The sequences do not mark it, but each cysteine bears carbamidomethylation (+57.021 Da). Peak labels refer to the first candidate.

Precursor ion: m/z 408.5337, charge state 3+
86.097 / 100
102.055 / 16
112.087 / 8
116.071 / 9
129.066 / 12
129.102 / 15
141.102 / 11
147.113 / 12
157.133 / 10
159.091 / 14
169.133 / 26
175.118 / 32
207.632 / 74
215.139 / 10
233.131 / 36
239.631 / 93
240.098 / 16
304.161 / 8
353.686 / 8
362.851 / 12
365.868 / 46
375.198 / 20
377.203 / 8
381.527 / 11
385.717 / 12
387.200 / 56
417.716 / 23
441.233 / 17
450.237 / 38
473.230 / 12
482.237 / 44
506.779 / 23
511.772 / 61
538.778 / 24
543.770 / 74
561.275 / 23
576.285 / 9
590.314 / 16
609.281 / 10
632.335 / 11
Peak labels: L/I immonium at 86.097 | E immonium at 102.055 | R-NH3 immonium at 112.087 | y1 at 175.118 | y3-CH4SO^2 at 207.632 | a2 at 233.131 | y3^2 at 239.631 | y5^2 at 353.686 | y6-CH4SO^2 at 385.717 | prec-CH4SO^3 at 387.200 | y6^2 at 417.716 | y7-CH4SO^2 at 450.237 | y7-H2O^2 at 473.230 | y7^2 at 482.237 | y8-CH4SO^2 at 506.779 | y8^2 at 538.778
Likeliest peptide: M[Oxidation]LEQLDM[Oxidation]RR
Confidence in the match: very high, 99%
Modifications: oxidation on M1 and oxidation on M7
Calculated mass: 1222.5798 Da
Matched intensity: 56%
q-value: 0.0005
Residues the ladder does not order: L5-D6, M7-R8

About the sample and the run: This sample is of Homo sapiens origin. Sample details: strain: M9-ENL1; material: cell lysate; extract: neutravidin pull-down with biotinylated micheliolide probe. Protease used: trypsin. How were the spectra acquired? On Q Exactive Plus, using HCD.